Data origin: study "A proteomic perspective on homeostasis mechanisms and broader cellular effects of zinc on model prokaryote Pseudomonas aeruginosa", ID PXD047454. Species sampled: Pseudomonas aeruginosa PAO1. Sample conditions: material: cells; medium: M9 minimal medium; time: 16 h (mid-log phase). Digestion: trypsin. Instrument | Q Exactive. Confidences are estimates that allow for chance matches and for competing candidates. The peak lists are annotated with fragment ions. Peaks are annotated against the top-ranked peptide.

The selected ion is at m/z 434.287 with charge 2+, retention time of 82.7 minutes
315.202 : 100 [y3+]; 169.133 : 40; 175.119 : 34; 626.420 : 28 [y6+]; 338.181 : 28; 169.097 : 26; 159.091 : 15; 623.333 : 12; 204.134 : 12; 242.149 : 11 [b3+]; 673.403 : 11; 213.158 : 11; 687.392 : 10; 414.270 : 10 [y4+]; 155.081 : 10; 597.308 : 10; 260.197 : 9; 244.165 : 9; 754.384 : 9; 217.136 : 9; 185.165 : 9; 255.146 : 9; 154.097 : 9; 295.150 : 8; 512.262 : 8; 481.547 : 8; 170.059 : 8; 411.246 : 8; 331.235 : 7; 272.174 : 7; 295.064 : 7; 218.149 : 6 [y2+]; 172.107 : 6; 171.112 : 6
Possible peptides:
1. AGILVVPAK	98%
Monoisotopic mass: 866.5589 Da
Backbone bonds with an ion: 4 of 8
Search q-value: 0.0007
Precursor neutral mass: 866.559 Da
Order taken from the database: A1-I3, L4-V5, A8-K9